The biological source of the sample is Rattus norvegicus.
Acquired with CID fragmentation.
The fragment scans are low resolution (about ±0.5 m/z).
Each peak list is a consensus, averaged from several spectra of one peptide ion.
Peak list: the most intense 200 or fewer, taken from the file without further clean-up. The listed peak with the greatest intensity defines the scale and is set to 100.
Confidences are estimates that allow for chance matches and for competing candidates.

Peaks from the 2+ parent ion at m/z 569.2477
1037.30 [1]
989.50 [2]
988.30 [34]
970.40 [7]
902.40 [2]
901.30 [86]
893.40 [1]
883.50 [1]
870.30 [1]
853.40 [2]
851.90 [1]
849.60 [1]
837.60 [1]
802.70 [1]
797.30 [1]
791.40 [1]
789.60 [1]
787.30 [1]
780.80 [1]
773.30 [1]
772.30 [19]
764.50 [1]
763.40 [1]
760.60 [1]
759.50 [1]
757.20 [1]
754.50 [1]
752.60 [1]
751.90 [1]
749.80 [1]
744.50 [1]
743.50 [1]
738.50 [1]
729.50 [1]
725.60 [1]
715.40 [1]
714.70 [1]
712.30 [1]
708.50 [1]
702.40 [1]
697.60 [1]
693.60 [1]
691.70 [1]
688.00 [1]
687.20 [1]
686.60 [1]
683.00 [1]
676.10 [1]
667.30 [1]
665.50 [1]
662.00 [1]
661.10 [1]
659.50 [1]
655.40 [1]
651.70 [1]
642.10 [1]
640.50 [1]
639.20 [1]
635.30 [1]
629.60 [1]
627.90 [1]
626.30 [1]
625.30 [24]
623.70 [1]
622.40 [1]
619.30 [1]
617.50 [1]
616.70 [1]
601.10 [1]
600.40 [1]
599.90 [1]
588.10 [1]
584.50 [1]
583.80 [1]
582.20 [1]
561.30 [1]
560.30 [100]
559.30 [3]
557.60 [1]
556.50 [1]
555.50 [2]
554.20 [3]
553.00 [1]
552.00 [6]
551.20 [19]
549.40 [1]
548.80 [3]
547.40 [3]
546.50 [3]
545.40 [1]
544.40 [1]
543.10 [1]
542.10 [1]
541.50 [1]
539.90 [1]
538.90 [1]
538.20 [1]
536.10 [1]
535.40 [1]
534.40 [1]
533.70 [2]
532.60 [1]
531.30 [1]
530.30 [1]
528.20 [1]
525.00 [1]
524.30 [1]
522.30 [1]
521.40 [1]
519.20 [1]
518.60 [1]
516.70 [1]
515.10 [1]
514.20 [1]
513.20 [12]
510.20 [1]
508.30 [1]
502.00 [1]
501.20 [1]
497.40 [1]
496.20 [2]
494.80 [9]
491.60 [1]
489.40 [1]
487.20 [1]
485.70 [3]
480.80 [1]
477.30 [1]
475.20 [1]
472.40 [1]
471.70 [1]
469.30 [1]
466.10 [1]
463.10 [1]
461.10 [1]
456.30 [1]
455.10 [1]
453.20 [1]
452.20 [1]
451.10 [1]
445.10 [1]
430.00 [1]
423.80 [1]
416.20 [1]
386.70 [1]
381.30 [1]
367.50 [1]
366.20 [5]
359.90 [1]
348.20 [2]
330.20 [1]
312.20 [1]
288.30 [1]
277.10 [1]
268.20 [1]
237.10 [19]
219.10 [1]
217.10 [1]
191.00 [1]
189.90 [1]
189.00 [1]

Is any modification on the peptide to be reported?
Yes, list cyclisation to pyroglutamate on Q1.

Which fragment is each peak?
237.10 y2 +SM
366.20 y3 +E
513.20 y4 +F
496.20 b4
625.30 b5 +E
772.30 b6 +F
901.30 b7 +E
988.30 b8 +S
494.80 b8^2+
348.20 y3-H2O
970.40 b8-H2O
560.30 parent-H2O^2+
514.20 y4 isotope
626.30 b5 isotope
773.30 b6 isotope
902.40 b7 isotope

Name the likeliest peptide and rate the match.
Q[Gln->pyro-Glu]RIDEFESM
Estimated confidence: 99%